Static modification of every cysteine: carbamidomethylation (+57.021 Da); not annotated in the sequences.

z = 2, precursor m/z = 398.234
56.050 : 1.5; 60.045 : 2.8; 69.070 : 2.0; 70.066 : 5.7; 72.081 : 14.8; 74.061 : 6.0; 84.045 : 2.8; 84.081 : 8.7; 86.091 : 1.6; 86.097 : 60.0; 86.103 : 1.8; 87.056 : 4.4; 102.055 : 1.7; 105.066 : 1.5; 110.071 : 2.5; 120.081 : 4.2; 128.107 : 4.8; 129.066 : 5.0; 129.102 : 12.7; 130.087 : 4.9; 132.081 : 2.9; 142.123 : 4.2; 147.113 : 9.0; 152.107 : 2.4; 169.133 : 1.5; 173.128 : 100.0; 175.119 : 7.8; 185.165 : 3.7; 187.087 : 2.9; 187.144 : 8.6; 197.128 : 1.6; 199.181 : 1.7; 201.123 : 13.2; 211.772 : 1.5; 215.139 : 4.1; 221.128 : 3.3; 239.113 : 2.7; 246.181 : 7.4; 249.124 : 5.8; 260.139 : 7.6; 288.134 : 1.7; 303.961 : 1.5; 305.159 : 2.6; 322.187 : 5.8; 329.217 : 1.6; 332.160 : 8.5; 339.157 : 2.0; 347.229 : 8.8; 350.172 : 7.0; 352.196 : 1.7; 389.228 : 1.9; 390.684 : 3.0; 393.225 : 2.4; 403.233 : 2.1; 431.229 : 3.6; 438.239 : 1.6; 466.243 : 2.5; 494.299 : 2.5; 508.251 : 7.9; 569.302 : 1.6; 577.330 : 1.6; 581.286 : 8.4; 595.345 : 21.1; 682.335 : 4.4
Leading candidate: SITFTVK
Confidence in the match: almost certain
Runners-up: -
Modifications: none
Calculated mass: 794.4538 Da
Bond coverage: 5 of 6
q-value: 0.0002
Fragment annotation:
56.050 : 1.5 [none]; 60.045 : 2.8 [a_1]; 69.070 : 2.0 [none]; 70.066 : 5.7 [none]; 72.081 : 14.8 [imm V]; 74.061 : 6.0 [imm T]; 84.045 : 2.8 [none]; 84.081 : 8.7 [imm K-NH3]; 86.091 : 1.6 [none]; 86.097 : 60.0 [imm L/I]; 86.103 : 1.8 [none]; 87.056 : 4.4 [none]; 102.055 : 1.7 [none]; 105.066 : 1.5 [none]; 110.071 : 2.5 [none]; 120.081 : 4.2 [imm F]; 128.107 : 4.8 [none]; 129.066 : 5.0 [none]; 129.102 : 12.7 [y_1-H2O]; 130.087 : 4.9 [y_1-NH3]; 132.081 : 2.9 [none]; 142.123 : 4.2 [none]; 147.113 : 9.0 [y_1]; 152.107 : 2.4 [none]; 169.133 : 1.5 [none]; 173.128 : 100.0 [a_2]; 175.119 : 7.8 [none]; 185.165 : 3.7 [none]; 187.087 : 2.9 [none]; 187.144 : 8.6 [internal IT-CO]; 197.128 : 1.6 [internal IT-H2O]; 199.181 : 1.7 [none]; 201.123 : 13.2 [b_2]; 211.772 : 1.5 [none]; 215.139 : 4.1 [internal IT]; 221.128 : 3.3 [internal TF-CO]; 239.113 : 2.7 [none]; 246.181 : 7.4 [y_2]; 249.124 : 5.8 [internal TF]; 260.139 : 7.6 [none]; 288.134 : 1.7 [none]; 303.961 : 1.5 [none]; 305.159 : 2.6 [none]; 322.187 : 5.8 [none]; 329.217 : 1.6 [y_3-H2O]; 332.160 : 8.5 [internal TFT-H2O]; 339.157 : 2.0 [none]; 347.229 : 8.8 [y_3]; 350.172 : 7.0 [internal TFT]; 352.196 : 1.7 [none]; 389.228 : 1.9 [parent-H2O^2+]; 390.684 : 3.0 [none]; 393.225 : 2.4 [none]; 403.233 : 2.1 [none]; 431.229 : 3.6 [b_4-H2O]; 438.239 : 1.6 [none]; 466.243 : 2.5 [none]; 494.299 : 2.5 [y_4]; 508.251 : 7.9 [none]; 569.302 : 1.6 [none]; 577.330 : 1.6 [y_5-H2O]; 581.286 : 8.4 [none]; 595.345 : 21.1 [y_5]; 682.335 : 4.4 [none]

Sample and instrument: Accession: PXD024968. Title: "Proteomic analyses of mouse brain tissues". The sample was obtained from Mus musculus. enzyme=trypsin. The peptide ions were fragmented by HCD; the mass spectrometer was Q Exactive HF.